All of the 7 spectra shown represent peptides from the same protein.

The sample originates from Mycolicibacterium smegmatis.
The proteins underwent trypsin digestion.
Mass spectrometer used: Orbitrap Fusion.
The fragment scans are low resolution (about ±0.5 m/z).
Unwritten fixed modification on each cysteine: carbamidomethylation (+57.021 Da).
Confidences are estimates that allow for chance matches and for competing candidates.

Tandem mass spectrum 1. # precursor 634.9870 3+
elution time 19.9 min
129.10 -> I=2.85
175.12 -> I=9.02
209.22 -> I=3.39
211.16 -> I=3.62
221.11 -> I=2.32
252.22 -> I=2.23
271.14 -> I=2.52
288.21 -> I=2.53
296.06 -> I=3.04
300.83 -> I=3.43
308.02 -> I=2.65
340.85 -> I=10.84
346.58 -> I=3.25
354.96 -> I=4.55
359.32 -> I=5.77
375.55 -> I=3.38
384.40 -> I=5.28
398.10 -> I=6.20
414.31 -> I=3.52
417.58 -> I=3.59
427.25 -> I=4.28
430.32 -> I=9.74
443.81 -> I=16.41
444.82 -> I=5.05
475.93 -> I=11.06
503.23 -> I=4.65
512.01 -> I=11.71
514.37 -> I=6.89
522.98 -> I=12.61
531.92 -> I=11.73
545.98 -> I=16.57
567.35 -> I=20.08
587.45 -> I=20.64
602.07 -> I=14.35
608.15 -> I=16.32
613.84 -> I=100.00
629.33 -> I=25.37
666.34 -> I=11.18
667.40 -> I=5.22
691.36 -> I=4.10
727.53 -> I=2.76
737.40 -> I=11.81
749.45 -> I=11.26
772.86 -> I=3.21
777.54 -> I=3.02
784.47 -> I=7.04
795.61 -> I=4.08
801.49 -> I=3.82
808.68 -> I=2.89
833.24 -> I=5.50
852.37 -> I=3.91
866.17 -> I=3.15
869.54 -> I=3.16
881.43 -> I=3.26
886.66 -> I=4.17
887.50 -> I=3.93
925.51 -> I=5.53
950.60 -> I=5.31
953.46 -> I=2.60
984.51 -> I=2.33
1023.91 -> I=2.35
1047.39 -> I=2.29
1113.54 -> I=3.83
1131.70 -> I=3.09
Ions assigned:
y1 +R: 175.12
y2 +L: 288.21
y3 +A: 359.32
y4 +A: 430.32
y5 +H: 567.35
y6 +V: 666.34
y8 +HM[Oxidation]: 950.60
y8(2+): 475.93
b5: 514.37
b9: 852.37
b10 +T: 953.46
b14(2+): 737.40
b15(2+) +A: 772.86
b7-NH3: 691.36
a1: 129.10
b11(2+) or y10-H2O(2+): 545.98
parent-H2O(3+): 629.33
y6 iso1: 667.40
ID: RGATQGHSGTHM[Oxidation]VHAALR
How sure: 99%

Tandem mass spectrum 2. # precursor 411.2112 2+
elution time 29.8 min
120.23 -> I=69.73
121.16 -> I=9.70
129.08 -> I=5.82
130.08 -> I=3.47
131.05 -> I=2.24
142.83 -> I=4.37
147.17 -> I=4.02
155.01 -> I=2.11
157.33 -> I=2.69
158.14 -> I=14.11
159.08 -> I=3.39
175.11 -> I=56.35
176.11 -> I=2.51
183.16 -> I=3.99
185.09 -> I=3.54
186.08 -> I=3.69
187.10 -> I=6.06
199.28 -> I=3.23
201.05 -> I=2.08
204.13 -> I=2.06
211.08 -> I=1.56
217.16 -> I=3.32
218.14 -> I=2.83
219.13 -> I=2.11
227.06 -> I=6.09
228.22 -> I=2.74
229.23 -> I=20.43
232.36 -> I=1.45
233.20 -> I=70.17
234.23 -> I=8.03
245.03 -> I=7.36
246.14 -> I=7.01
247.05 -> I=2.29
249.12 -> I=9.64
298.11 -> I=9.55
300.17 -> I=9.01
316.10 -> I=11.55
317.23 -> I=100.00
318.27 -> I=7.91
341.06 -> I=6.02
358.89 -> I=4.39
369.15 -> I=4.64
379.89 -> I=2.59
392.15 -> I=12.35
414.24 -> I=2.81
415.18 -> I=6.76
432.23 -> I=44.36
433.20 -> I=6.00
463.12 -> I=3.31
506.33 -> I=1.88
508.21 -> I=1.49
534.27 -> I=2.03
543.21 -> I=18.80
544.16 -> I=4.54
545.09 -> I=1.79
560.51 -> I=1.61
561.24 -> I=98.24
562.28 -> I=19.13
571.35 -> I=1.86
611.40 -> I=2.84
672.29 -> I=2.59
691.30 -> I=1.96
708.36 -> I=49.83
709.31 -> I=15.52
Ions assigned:
y1 +R: 175.11
y2 +A: 246.14
y3 +A: 317.23
y4 +D: 432.23
y5 +E: 561.24
y6 +F: 708.36
y1-NH3: 158.14
y2-NH3: 229.23
y3-NH3: 300.17
y4-H2O: 414.24
y4-NH3: 415.18
y5-H2O: 543.21
a2: 233.20
imm. F: 120.23
y4 iso1: 433.20
y5 iso1: 562.28
y6 iso1: 709.31
ID: LFEDAAR
How sure: 99%

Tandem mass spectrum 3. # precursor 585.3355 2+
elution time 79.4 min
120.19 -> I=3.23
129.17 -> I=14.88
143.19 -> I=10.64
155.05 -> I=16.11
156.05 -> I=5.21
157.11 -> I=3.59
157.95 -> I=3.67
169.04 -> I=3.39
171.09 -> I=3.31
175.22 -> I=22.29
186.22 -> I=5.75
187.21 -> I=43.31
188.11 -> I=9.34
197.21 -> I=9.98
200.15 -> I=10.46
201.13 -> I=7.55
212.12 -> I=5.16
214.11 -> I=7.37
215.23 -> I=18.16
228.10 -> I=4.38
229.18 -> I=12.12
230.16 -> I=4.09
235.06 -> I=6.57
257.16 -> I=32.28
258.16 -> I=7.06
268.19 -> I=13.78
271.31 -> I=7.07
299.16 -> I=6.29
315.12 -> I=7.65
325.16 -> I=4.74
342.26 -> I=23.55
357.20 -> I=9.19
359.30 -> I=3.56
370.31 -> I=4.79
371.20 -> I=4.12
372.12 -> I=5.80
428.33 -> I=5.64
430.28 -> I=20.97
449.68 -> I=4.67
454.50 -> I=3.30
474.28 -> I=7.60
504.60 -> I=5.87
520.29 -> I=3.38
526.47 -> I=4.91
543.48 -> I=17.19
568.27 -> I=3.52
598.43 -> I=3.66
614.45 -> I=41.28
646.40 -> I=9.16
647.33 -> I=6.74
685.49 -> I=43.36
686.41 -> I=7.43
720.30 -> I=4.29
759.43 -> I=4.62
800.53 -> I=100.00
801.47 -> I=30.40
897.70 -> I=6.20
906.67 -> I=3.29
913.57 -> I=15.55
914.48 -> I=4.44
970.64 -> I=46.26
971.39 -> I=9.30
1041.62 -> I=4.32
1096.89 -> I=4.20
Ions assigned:
y1 +R: 175.22
y3 +AL: 359.30
y4 +A: 430.28
y5 +L: 543.48
y6 +A: 614.45
y7 +A: 685.49
y8 +D: 800.53
y9 +I: 913.57
y10 +G: 970.64
y11 +A: 1041.62
b2 +GA: 129.17
b3 +A: 200.15
b4 +G: 257.16
b5 +I: 370.31
y2-NH3: 271.31
y5-NH3: 526.47
a4: 229.18
a5 or y3-NH3: 342.26
y7 iso1: 686.41
y8 iso1: 801.47
y9 iso1: 914.48
ID: GAAGIDAALAALR
How sure: 99%

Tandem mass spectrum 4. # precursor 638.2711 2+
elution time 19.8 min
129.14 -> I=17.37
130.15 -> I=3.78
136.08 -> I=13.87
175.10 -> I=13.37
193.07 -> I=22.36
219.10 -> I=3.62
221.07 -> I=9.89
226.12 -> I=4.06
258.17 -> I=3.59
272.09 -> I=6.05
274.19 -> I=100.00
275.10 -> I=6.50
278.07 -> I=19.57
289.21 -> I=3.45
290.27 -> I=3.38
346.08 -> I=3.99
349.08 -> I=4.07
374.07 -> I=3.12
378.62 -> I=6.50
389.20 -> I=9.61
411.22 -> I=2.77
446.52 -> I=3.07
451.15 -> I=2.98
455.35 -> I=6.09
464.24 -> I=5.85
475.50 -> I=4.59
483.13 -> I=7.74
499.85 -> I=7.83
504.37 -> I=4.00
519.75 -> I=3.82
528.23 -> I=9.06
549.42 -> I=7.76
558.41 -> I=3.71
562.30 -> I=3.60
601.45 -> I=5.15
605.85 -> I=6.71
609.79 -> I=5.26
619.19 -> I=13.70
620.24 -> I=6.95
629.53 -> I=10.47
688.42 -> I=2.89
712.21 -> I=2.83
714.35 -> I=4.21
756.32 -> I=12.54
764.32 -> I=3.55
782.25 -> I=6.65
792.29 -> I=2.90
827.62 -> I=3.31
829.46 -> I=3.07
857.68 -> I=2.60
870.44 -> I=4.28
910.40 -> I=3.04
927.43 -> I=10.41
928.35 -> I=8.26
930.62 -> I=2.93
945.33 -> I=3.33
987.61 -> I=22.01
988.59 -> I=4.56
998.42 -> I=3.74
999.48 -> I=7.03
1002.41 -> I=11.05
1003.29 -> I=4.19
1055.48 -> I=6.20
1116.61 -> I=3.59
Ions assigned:
y1 +R: 175.10
y2 +V: 274.19
y3 +D: 389.20
y4 +D: 504.37
y5 +D: 619.19
y6 +H: 756.32
y6(2+): 378.62
y7 +N: 870.44
y8 +G: 927.43
y8(2+): 464.24
y9 +A: 998.42
y9(2+): 499.85
y10 +G: 1055.48
y10(2+): 528.23
y11(2+) +Y: 609.79
b2 +GY: 221.07
b3 +G: 278.07
b4 +A: 349.08
b10: 1002.41
y8-NH3: 910.40
a2: 193.07
parent-H2O(2+): 629.53
imm. Y: 136.08
y5 iso1: 620.24
b10 iso1: 1003.29
ID: GYGAGNHDDDVR
How sure: 99%

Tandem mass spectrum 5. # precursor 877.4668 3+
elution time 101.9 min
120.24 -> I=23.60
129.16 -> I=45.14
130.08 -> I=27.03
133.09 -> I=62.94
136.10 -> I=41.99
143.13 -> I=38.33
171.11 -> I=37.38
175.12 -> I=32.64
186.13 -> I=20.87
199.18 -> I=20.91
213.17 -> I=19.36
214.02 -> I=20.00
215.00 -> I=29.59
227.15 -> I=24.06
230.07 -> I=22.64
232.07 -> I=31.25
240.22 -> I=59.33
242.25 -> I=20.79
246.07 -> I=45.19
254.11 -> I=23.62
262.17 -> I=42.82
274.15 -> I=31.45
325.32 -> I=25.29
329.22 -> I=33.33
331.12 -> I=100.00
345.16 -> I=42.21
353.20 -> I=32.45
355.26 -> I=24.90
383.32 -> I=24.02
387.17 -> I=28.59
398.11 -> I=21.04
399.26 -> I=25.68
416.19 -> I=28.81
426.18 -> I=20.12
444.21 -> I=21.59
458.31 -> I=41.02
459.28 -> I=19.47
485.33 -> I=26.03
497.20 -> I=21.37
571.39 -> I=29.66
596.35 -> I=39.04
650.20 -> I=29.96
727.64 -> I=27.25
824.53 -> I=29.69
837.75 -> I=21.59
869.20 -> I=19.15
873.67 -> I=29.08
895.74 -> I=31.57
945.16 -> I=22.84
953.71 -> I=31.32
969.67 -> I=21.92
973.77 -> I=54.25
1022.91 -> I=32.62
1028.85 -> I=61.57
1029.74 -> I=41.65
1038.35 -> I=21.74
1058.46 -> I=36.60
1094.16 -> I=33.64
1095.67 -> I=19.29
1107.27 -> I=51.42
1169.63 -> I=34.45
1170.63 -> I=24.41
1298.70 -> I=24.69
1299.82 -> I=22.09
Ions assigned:
y2 +DK: 262.17
y5 +PVI: 571.39
y8 +LLR: 953.71
y11 +ETD: 1298.70
y11(2+): 650.20
y16(2+): 945.16
y17(2+) +G: 973.77
y19(2+) +LQ: 1094.16
b2 +VA: 171.11
b3 +C: 331.12
b4 +L: 444.21
y1-H2O: 129.16
b4-H2O: 426.18
b8-NH3: 824.53
a2: 143.13
a4: 416.19
y15(2+) or b16(2+): 895.74
b11 or y10: 1169.63
imm. Y: 136.10
y11 iso1: 1299.82
ID: VACLLQGVDNVYETDLLRPVIDK
How sure: 99%

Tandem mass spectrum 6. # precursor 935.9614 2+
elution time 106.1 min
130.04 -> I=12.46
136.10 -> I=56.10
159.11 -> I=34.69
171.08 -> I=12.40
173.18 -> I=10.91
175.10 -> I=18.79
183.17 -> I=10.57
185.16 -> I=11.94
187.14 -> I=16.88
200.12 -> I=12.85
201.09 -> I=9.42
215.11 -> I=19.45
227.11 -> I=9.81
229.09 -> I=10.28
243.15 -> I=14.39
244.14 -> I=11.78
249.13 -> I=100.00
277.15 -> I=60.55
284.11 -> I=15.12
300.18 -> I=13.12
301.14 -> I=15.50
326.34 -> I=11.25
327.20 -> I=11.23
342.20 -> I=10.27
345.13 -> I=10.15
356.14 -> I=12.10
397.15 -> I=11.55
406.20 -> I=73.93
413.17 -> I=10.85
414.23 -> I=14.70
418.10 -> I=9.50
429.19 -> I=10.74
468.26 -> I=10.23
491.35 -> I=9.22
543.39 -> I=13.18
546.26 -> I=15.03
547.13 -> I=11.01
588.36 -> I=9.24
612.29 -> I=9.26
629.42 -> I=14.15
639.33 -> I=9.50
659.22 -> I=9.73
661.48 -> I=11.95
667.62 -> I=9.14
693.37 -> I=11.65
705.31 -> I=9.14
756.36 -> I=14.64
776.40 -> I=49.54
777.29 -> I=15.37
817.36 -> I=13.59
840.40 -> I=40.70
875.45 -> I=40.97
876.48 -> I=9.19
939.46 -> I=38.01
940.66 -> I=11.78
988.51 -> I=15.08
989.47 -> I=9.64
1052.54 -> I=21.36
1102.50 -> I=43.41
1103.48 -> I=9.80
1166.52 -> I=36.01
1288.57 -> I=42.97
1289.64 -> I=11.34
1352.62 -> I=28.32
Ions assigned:
y1 +R: 175.10
y3 +NE: 418.10
y4 +Q: 546.26
y5 +M[Oxidation]: 693.37
y6 +F: 840.40
y7 +V: 939.46
y8 +L: 1052.54
y9 +N: 1166.52
y10 +W: 1352.62
b2 +YI: 277.15
b3 +E: 406.20
b5 +IW: 705.31
a2: 249.13
a4: 491.35
imm. W: 159.11
ID: YIEIWNLVFM[Oxidation]QNER
How sure: 99%

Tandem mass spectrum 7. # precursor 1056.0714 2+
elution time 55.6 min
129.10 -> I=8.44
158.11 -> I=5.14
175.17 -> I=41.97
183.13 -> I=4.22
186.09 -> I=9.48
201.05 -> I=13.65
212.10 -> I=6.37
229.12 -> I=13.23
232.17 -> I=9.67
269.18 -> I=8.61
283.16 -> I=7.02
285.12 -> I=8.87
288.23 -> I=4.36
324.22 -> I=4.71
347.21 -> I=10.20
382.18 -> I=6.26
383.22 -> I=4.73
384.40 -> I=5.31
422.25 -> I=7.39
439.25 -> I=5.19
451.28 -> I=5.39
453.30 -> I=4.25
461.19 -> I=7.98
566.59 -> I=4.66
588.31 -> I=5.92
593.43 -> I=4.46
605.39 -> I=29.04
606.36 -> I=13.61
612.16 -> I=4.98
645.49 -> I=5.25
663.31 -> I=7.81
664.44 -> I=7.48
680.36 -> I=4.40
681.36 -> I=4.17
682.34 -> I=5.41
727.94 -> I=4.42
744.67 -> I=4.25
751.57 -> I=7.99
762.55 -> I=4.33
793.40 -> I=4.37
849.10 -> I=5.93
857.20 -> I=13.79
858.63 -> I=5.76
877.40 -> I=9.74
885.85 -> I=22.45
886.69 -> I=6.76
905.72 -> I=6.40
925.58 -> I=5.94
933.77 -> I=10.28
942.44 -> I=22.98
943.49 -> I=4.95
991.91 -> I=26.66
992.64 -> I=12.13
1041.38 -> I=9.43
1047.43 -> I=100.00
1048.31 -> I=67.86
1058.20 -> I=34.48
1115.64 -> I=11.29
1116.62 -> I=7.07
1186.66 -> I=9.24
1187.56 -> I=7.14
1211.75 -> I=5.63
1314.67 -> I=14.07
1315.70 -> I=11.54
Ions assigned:
y1 +R: 175.17
y2 +L: 288.23
y3 +Y: 451.28
y5 +PG: 605.39
y14(2+): 751.57
y16(2+) +PN: 857.20
y17(2+) +G: 885.85
y18(2+) +L: 942.44
y19(2+) +V: 991.91
b2 +EV: 229.12
y1-NH3: 158.11
y5-NH3: 588.31
y7-NH3: 858.63
y10-NH3: 1115.64
y11-NH3: 1186.66
y12-NH3: 1314.67
b3-H2O: 324.22
b7-H2O: 663.31
b8-H2O: 762.55
a2: 201.05
parent-H2O(2+): 1047.43
y5 iso1: 606.36
y10-NH3 iso1: 1116.62
y11-NH3 iso1: 1187.56
y12-NH3 iso1: 1315.70
ID: EVLGPNAVQAGSLNRPGYLR
How sure: 99%

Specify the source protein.
Alanine--tRNA ligase (alaS, A0QWQ4).

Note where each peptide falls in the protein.
YIEIWNLVFMQNER (195-208), VACLLQGVDNVYETDLLRPVIDK (237-259), GYGAGNHDDDVR (267-278), LFEDAAR (375-381), RGATQGHSGTHMVHAALR (574-591), EVLGPNAVQAGSLNRPGYLR (592-611), GAAGIDAALAALR (878-890).

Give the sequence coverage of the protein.
Of 896 residues, they cover 107 (12%).